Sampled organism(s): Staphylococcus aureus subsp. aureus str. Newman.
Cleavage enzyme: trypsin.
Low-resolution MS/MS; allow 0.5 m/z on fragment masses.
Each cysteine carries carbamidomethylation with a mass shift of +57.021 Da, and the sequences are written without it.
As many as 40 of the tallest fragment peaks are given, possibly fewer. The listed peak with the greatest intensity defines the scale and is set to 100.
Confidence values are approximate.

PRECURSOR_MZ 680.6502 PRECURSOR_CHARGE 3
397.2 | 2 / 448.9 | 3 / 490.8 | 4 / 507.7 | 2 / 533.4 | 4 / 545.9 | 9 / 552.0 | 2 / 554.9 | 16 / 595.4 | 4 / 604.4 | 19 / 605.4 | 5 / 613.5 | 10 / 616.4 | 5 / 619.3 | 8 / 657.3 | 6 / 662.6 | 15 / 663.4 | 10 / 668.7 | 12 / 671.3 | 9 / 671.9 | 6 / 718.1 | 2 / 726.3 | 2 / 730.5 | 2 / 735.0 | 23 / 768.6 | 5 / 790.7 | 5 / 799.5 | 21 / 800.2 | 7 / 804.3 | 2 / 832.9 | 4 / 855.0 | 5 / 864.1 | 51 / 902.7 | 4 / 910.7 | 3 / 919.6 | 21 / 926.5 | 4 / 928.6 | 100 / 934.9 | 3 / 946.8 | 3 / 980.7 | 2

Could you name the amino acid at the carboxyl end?
Lysine, symbol K.

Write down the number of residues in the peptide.
A total of 17 residues.

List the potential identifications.
ALEEENFVQFHTATM(ox)EK, high

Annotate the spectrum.
y8++: 490.8
y9-H2O++: 545.9
y9++: 554.9
y10++ or b10++: 604.4
y12++: 735.0
y13++: 799.5
y14++: 864.1
y15-H2O++: 919.6
y15++: 928.6